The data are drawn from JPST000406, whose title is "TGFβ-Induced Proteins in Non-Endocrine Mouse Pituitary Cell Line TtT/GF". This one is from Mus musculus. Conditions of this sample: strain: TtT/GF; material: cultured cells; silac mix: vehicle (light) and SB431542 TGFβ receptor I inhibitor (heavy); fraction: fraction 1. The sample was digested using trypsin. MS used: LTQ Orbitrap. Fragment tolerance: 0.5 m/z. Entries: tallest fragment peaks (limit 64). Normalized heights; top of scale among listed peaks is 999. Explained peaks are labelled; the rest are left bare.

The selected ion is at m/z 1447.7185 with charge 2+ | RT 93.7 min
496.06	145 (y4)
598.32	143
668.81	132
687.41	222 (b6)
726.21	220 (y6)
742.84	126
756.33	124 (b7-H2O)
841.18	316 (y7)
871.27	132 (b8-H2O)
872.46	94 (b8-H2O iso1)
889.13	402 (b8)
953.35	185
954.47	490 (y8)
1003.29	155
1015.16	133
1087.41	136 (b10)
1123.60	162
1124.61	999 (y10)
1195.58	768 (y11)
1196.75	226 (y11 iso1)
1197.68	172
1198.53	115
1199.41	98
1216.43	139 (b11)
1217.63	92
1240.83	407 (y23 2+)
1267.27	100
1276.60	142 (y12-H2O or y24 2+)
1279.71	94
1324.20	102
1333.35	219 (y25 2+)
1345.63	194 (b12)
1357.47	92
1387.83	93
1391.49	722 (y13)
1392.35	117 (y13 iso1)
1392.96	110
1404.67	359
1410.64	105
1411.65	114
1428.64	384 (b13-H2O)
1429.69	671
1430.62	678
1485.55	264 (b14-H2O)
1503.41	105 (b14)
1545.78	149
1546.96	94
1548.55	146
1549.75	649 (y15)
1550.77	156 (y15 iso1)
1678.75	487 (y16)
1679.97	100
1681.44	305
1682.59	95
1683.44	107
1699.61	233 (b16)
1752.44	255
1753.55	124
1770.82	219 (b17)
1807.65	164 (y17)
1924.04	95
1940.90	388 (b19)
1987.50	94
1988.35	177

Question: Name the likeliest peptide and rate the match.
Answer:
* TQLASWSDPTEETGPVAGILDTETLEK[Label:13C(6)] (0.99)